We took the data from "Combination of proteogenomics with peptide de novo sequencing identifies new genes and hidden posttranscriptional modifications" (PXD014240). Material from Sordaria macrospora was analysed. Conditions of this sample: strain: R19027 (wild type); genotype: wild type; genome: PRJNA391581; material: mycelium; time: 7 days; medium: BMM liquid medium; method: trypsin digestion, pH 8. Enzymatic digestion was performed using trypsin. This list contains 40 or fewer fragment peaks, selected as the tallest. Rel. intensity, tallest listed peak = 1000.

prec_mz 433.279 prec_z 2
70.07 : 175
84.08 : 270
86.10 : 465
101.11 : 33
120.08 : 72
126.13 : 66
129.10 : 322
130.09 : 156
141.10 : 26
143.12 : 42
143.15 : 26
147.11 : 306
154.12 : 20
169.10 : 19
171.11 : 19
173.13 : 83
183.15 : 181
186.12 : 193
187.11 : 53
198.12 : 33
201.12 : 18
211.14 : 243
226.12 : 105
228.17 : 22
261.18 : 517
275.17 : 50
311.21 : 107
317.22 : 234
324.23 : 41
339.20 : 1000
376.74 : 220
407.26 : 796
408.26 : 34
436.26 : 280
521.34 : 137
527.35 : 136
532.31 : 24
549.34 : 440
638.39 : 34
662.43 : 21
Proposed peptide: AGPLPLGLK 90%
PTMs: none | Chemical formula: C41H72N10O10 | Explained intensity: 68% | Protein: Uncharacterized protein (SMACR_07879, A0A8S8ZDV0) | Position in protein: 911-919 | Precursor neutral mass: 864.543 Da | Peptide ends: one end was not made by the enzyme
Peaks accounted for:
- imm(P), 70.07
- imm(K-NH3), 84.08
- imm(L/I), 86.10
- imm(K), 101.11
- y1-H2O, 129.10
- y1-NH3, 130.09
- int(LG-CO), 143.12
- y1, 147.11
- int(LG), 171.11
- int(PL-CO), 183.15
- a3, 198.12
- int(PL), 211.14
- b3, 226.12
- a4, 311.21
- y3, 317.22
- int(LPL), 324.23
- b4, 339.20
- a5, 408.26
- b5, 436.26
- a6, 521.34
- y5, 527.35
- b6, 549.34